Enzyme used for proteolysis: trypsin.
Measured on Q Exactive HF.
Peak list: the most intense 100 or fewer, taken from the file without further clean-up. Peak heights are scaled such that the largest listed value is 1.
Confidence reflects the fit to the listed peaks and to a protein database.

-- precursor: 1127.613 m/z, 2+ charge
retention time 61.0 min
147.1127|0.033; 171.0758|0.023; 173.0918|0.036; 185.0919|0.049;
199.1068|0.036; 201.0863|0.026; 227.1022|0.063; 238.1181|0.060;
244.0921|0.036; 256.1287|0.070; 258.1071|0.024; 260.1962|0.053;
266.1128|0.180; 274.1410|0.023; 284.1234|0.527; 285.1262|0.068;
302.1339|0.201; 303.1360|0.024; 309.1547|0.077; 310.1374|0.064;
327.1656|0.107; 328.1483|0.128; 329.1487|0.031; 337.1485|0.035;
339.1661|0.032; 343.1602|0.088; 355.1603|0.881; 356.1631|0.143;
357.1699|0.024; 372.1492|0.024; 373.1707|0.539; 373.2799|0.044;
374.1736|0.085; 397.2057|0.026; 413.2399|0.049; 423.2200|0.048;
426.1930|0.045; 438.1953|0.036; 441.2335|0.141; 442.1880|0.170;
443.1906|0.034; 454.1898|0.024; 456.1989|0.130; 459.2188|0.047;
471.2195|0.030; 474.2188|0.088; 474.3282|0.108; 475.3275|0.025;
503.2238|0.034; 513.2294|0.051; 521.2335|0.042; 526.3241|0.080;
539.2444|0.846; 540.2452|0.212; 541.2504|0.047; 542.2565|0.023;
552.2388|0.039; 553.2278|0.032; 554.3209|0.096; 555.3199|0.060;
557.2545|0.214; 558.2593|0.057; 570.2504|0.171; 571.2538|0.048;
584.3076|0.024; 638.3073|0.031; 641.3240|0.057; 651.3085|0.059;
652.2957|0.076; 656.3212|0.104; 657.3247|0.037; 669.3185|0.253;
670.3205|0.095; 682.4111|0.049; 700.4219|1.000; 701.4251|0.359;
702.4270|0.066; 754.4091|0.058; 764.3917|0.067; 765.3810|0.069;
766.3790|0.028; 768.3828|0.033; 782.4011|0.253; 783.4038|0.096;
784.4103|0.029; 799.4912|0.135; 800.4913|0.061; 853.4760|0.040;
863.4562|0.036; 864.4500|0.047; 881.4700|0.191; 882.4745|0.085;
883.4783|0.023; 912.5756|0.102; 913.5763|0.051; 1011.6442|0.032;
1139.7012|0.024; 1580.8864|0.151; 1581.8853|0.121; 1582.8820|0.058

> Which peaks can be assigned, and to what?
y1 +K 147.1127
y2 +L 260.1962
y3 +L 373.2799
y4 +T 474.3282
y6 +PE 700.4219
y7 +V 799.4912
y8 +L 912.5756
y9 +V 1011.6442
y10 +Q 1139.7012
y14 1580.8864
b2 +[Acetyl]-AS 201.0863
b3 +T 302.1339
b4 +A 373.1707
b5 +T 474.2188
y6-H2O 682.4111
b3-H2O 284.1234
b4-H2O 355.1603
b6-H2O 557.2545
b7-H2O 656.3212
a2 173.0918
a3 274.1410
int(PT) 199.1068
int(PE) 227.1022
int(QD) 244.0921
int(PTQ-H2O) 309.1547
int(PET-H2O) 310.1374
int(PTQ) 327.1656
int(PET) 328.1483
int(DQV) 343.1602
int(QDQ) 372.1492
int(PETL) 441.2335
int(QDQV) 471.2195
int(PETLL) 554.3209
int(PTQDQ) 570.2504
int(PTQDQV) 669.3185
b3-H2O M+1 285.1262
b3 M+1 303.1360
int(PET) M+1 329.1487
b4-H2O M+1 356.1631
b4-H2O M+2 357.1699
b4 M+1 374.1736
y4 M+1 475.3275
int(PETLL) M+1 555.3199
b6-H2O M+1 558.2593
int(PTQDQ) M+1 571.2538
b7-H2O M+1 657.3247
int(PTQDQV) M+1 670.3205
y6 M+1 701.4251
y6 M+2 702.4270
y7 M+1 800.4913
y8 M+1 913.5763
y14 M+1 1581.8853
y14 M+2 1582.8820

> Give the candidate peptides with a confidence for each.
[Acetyl]-ASTATTVPTQDQVLVPETLLK
Certainty: very strong

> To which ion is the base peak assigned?
m/z 700.4219 is y6: the last 6 residues (PETLLK), charge 1+.

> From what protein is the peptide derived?
60S ribosomal protein L7 (Aud_002165, A0A8H3NA04, Aspergillus udagawae), residues 2 to 22; it is shared, with other genes numbering 1.

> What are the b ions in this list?
b2, b3, b4 and b5.